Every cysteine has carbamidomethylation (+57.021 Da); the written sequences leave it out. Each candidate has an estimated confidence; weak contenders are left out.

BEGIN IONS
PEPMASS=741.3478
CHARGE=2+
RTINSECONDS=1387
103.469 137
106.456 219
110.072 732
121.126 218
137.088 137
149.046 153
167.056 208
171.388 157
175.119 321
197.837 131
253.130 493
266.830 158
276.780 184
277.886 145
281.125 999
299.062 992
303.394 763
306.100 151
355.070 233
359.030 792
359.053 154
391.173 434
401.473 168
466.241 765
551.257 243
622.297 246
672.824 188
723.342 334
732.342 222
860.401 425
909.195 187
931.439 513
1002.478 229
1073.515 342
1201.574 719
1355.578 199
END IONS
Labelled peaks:
immonium H 110.07
y1 175.12
a2 253.13
b2 281.13
b3-H2O 391.17
y4 466.24
b5 551.26
b6 622.30
y13^2 672.82
y7 723.34
p-H2O^2 732.34
y8 860.40
y9 931.44
y10 1002.48
y11 1073.52
y12 1201.57
Assignment: HE(me)QAAAHAADGYAR - 0.90
Modified residues: methylation on E2 | Theoretical neutral mass: 1480.6807 Da | Error: +0.2 ppm | Matched intensity: 57% | Bonds covered: 9 of 13 | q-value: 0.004 | Neutral mass: 1480.681 Da

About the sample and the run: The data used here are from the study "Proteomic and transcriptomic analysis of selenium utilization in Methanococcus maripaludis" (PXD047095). Sample: Methanococcus maripaludis. The sample: strain: JJ (DSM 2067); genome: CP026606; material: cells; medium: McSe medium. Digestion was done with trypsin. The peptide ions were fragmented by HCD; the mass spectrometer was Q Exactive.